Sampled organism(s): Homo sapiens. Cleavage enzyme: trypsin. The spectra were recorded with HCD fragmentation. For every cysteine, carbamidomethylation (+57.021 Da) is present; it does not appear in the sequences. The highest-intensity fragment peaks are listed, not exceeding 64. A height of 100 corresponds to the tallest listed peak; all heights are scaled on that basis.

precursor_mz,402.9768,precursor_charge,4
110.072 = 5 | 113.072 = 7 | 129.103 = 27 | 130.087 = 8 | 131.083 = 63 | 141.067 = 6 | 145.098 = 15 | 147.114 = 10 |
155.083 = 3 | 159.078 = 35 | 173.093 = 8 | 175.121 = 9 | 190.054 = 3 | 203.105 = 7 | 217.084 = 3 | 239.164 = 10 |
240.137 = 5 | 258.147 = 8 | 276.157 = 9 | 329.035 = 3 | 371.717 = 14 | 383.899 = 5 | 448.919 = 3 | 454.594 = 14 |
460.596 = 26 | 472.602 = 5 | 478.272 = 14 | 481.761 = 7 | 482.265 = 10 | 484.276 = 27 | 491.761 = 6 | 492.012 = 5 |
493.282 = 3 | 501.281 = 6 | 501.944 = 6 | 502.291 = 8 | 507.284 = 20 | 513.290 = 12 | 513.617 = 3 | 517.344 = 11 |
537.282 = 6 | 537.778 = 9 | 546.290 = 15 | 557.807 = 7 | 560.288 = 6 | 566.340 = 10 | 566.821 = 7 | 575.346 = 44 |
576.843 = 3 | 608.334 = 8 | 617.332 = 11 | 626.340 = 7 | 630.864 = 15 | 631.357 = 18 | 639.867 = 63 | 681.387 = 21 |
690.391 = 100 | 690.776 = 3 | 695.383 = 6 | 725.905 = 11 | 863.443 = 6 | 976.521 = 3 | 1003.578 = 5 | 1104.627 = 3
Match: ASATEARYNKLKEK
Reliability: near certain
PTMs: none; Monoisotopic mass: 1607.8631 Da; Bonds covered: 8 of 13; Organism: Homo sapiens; Observed mass: 1607.878 Da; Residues the ladder does not order: A6-K10, L11-K12
Peak identities: y1-H2O (129.103) | y1-NH3 (130.087) | a2 (131.083) | b2-H2O (141.067) | int(AT-CO) (145.098) | y1 (147.114) | int(AT-H2O) (155.083) | b2 (159.078) | int(AT) (173.093) | y2-H2O (258.147) | y2 (276.157) | y9+++ (383.899) | y11+++ (460.596) | y12+++ (484.276) | y13+++ (513.290) | y4 (517.344) | b10-H2O++ (537.778) | y9-H2O++ (566.340) | y9++ (575.346) | y10-H2O++ (630.864) | y10-NH3++ (631.357) | y10++ (639.867) | y11-H2O++ (681.387) | y11++ (690.391) | y12++ (725.905)